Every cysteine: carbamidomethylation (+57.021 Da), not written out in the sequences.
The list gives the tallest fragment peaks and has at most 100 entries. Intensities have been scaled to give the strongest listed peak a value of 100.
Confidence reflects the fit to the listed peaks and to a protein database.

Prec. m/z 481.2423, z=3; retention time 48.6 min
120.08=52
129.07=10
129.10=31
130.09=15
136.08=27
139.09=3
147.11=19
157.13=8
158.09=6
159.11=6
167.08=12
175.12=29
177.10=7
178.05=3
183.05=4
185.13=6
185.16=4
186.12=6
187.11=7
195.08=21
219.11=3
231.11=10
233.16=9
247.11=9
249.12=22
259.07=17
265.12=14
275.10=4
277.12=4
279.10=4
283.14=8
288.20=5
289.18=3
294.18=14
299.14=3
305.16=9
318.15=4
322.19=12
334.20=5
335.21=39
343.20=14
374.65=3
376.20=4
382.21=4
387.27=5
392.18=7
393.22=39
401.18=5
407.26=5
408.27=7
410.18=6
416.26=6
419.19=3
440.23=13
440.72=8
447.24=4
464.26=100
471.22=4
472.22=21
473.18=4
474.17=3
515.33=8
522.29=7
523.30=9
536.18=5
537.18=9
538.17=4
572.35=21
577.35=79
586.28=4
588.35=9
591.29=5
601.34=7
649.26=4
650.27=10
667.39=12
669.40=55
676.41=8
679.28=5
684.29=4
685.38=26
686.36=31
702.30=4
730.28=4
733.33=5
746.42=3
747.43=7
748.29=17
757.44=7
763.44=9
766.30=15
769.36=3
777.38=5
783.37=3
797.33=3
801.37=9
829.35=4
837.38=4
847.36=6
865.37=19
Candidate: GKSDM[Oxidation]GSSVLAAFR
ID confidence: confident, 99%
Elemental formula: C60H100N18O21S; Intensity explained: 38%; Cleavages seen: 8 of 13; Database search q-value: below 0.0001; Organism: Pisum sativum; Neutral mass: 1440.705 Da; Residues whose order the peaks leave open: G1-K2, S3-S7
Assigned peaks: 120.08 = imm. F; 158.09 = y1-NH3; 175.12 = y1; 186.12 = b2; 289.18 = y5 2+; 305.16 = y2-NH3; 322.19 = y2; 374.65 = b8-H2O 2+; 376.20 = y3-NH3; 393.22 = y3; 464.26 = y4; 471.22 = b5-CH4SO; 577.35 = y5; 676.41 = y6; 679.28 = b7; 702.30 = b8-CH4SO; 746.42 = y7-NH3; 748.29 = b8-H2O; 763.44 = y7; 766.30 = b8; 801.37 = b9-CH4SO; 837.38 = a9; 847.36 = b9-H2O; 865.37 = b9

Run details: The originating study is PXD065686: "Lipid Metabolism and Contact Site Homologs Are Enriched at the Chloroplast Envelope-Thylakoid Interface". Biological source: Lathyrus oleraceus. The sample: material: chloroplast membrane fraction; extract: sucrose gradient membrane fraction, in-gel tryptic digest. The digest was prepared with trypsin. Run on Orbitrap Eclipse.